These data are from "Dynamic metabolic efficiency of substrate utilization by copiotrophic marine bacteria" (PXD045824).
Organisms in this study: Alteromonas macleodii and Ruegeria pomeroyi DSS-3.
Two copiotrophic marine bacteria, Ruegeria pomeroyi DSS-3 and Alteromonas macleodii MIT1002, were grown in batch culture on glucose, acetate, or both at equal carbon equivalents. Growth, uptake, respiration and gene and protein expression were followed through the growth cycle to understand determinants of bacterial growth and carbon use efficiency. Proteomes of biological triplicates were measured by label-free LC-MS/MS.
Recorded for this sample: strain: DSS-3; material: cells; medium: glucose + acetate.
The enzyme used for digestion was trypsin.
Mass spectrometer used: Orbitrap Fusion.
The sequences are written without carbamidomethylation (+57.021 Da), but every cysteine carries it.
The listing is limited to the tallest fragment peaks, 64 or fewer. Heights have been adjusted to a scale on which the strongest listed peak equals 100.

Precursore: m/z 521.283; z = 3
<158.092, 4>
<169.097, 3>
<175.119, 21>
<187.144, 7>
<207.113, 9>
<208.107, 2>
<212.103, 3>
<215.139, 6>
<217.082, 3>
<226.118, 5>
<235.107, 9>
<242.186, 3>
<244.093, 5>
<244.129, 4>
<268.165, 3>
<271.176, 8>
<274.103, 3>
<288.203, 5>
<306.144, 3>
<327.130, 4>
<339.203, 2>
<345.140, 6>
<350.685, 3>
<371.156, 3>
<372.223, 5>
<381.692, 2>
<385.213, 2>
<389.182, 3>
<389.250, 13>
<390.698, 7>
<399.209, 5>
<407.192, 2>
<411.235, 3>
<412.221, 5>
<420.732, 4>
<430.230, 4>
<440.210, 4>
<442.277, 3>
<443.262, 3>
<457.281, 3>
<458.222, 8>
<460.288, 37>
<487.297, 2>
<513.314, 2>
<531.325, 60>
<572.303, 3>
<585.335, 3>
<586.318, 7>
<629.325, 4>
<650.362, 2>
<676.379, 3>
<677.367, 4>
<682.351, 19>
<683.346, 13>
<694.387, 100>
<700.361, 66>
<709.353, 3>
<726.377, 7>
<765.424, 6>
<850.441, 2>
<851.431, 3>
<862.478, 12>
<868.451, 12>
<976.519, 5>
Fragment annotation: 175.119: y1 +R, 288.203: y2 +L, 389.250: y3 +T, 460.288: y4 +A, 531.325: y5 +A, 694.387: y6 +Y, 765.424: y7 +A, 862.478: y8 +P, 976.519: y9 +N, 244.093: b3 +AGD, 345.140: b4 +T, 458.222: b5 +L, 586.318: b6 +K, 700.361: b7 +N, 350.685: b7++, 399.209: b8++ +P, 868.451: b9 +A, 158.092: y1-NH3, 271.176: y2-NH3, 372.223: y3-NH3, 442.277: y4-H2O, 443.262: y4-NH3, 513.314: y5-H2O, 676.379: y6-H2O, 677.367: y6-NH3, 327.130: b4-H2O, 440.210: b5-H2O, 682.351: b7-H2O, 390.698: b8-NH3++, 850.441: b9-H2O, 851.431: b9-NH3, 430.230: a5, 169.097: PA internal, 187.144: TL-CO internal, 207.113: AY-CO internal, 212.103: NP internal, 215.139: TL internal, 217.082: DT internal, 226.118: AAT-H2O internal, 235.107: AY internal, 242.186: LK internal, 244.129: AAT internal, 274.103: GDT internal, 306.144: AYA internal, 407.192: YAAT internal, 411.235: KNPA internal
Plausible peptides:
1. AGDTLKNPAYAATLR, very high, 99%
Modifications: none | Bonds covered: 12 of 14 | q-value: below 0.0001 | From protein: Glutathione hydrolase proenzyme (ggt, Q5LVR7) | Position in protein: 234-248 | Protein's organism: Ruegeria pomeroyi | Residues the ladder does not order: A1-D3